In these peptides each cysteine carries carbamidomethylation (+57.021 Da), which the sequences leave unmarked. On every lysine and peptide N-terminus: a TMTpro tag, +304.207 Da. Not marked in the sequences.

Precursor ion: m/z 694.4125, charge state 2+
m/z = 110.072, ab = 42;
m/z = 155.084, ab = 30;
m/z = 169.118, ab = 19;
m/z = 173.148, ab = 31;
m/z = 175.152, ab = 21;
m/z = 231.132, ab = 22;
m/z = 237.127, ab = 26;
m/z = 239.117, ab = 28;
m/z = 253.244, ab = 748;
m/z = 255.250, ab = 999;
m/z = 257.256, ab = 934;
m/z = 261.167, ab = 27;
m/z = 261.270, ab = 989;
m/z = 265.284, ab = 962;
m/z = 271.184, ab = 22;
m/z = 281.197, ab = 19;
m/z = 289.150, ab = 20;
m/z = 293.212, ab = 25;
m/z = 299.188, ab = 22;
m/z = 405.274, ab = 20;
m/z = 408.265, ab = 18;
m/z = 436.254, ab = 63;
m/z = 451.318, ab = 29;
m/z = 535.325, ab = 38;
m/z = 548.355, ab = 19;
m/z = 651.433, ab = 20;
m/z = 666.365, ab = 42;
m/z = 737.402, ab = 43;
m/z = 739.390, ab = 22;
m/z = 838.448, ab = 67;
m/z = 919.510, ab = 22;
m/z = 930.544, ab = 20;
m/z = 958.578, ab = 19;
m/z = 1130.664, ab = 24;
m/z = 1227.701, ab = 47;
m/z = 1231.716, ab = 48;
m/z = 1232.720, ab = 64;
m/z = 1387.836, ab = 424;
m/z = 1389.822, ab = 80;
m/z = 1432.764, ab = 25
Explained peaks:
| m/z | ion |
|---|---|
| 1387.836 | p |
| 838.448 | b5 |
| 436.254 | b1 |
| 737.402 | b4 |
| 666.365 | b3 |
| 535.325 | b2 |
| 451.318 | y1 |
| 919.510 | b6-H2O |
| 651.433 | y3 |
| 408.265 | a1 |
Best hit: MVMATVK
Certainty: fairly confident
Modifications: only the fixed ones; Molecular formula: C49[13C]14H112N10[15N]4O15S2; Monoisotopic mass: 1386.8224 Da; Precursor error: -8.6 ppm; Explained intensity: 12%; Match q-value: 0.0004; Neutral mass: 1386.810 Da; Order taken from the database: none

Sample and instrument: The sample analysed here came from Cricetulus griseus. Conditions of this sample: run type: fraction series; strain: CHO-K1 GS; material: cells; extract: tryptic peptides, high pH reversed-phase fraction; fraction: fraction 4. The sample was digested using trypsin. Note that the instrument was timsTOF Pro.